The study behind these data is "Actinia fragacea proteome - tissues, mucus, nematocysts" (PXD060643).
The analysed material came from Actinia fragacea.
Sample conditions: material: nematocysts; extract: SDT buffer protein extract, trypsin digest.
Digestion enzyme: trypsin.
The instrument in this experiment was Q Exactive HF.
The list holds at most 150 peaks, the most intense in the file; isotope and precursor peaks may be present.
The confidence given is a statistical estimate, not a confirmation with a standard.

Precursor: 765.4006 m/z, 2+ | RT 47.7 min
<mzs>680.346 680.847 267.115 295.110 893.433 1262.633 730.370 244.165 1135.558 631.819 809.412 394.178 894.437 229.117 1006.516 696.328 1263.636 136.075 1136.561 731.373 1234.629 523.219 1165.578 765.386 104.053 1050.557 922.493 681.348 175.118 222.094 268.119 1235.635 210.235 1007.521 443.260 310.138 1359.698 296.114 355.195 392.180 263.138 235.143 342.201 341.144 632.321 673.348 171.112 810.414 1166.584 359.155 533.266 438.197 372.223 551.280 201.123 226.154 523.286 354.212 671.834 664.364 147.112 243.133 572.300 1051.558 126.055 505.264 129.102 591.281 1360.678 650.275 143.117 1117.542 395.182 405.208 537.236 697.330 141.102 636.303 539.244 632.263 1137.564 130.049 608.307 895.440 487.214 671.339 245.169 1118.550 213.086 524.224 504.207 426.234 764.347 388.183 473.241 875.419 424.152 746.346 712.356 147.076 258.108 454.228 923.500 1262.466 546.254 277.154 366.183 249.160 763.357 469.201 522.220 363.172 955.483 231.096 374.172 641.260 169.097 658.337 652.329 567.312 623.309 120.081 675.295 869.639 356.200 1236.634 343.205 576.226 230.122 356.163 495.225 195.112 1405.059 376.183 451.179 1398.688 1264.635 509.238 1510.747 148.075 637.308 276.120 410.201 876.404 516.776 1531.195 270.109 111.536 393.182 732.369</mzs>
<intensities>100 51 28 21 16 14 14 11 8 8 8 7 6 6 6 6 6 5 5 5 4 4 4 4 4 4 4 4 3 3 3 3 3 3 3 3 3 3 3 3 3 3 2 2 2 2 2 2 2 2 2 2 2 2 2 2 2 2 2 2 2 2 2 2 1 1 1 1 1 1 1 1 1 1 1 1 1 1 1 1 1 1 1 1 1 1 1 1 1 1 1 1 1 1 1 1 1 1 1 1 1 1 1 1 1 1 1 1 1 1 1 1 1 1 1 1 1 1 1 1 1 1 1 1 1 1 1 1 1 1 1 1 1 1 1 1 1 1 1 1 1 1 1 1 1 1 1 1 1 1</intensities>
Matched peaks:
175.118,y1 +R
405.208,y3 +TE
533.266,y4 +Q
696.328,y5 +Y
809.412,y6 +L
922.493,y7 +I
1050.557,y8 +Q
1165.578,y9 +D
1262.633,y10 +P
631.819,y10^2
680.346,y11^2 +P
171.112,b2 +VA
608.307,b6
388.183,y3-NH3
516.776,y8-H2O^2
623.309,y10-NH3^2
671.339,y11-H2O^2
671.834,y11-NH3^2
591.281,b6-NH3
143.117,a2
141.102,internal AP-CO
169.097,internal AP
195.112,internal PP
213.086,internal PD
231.096,internal TE
249.160,internal LY-CO
277.154,internal LY
310.138,internal PPD
341.144,internal PDQ
359.155,internal QTE
438.197,internal PPDQ
454.228,internal PDQI
522.220,internal YQTE
551.280,internal PPDQI
567.312,internal PDQIL
664.364,internal PPDQIL
136.075,imm. Y
632.321,y10^2+i
680.847,y11^2+i
681.348,y11^2+2i
697.330,y5+i
810.414,y6+i
923.500,y7+i
1051.558,y8+i
1166.584,y9+i
1263.636,y10+i
1264.635,y10+2i
Top hit: VAPPDQILYQTER (confidence 99%)
PTMs: none
Molecular formula: C68H108N18O22
Theoretical neutral mass: 1528.7886 Da
Precursor error: -1.2 ppm
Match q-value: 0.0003
Protein match: Malectin-A-like (LOC116290350, A0A6P8HDU1)
Location: 68-80
Measured neutral mass: 1528.787 Da
Residues the ladder does not order: V1-A2, T11-E12
Probably co-isolated: MYVELYGTEAQPK, charge 2, m/z 764.87; its peaks: y1 147.112, y2 244.165, b2 295.110, y3 372.223, b3 394.178, y4 443.260, b4 523.219, y5 572.300, b5 636.303, y6 673.348, y7 730.370, y8 893.433, y9 1006.516, y10 1135.558, y11 1234.629